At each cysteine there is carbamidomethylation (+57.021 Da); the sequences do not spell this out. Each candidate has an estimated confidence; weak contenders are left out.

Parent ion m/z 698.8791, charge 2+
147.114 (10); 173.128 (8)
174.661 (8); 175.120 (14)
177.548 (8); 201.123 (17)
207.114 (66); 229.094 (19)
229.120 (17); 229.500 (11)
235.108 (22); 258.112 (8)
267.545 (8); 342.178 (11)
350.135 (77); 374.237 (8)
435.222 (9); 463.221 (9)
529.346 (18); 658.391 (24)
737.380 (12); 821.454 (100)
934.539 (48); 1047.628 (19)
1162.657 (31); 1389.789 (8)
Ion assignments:
mz,ion
175.120,y1 +R
529.346,y4 +LIQ
658.391,y5 +E
821.454,y6 +Y
934.539,y7 +L
1047.628,y8 +L
1162.657,y9 +D
235.108,b2 +SF
350.135,b3 +D
463.221,b4 +L
207.114,a2
435.222,a4
201.123,internal-DL-28
229.120,internal-DL
Sequence: SFDLLYELIQR - 0.99
Modified residues: none
Elemental formula: C65H101N15O19
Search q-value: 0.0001
Order taken from the database: S1-F2, L8-Q10

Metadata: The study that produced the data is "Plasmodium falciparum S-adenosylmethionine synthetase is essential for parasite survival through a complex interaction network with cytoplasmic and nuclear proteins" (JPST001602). The sample: organism: Plasmodium falciparum; strain: NF54; extract: streptavidin pull-down of biotinylated proteins; method: nanoLC-MS/MS Orbitrap Exploris 480 DDA positive mode. Enzyme: trypsin. Precursor fragmentation: HCD.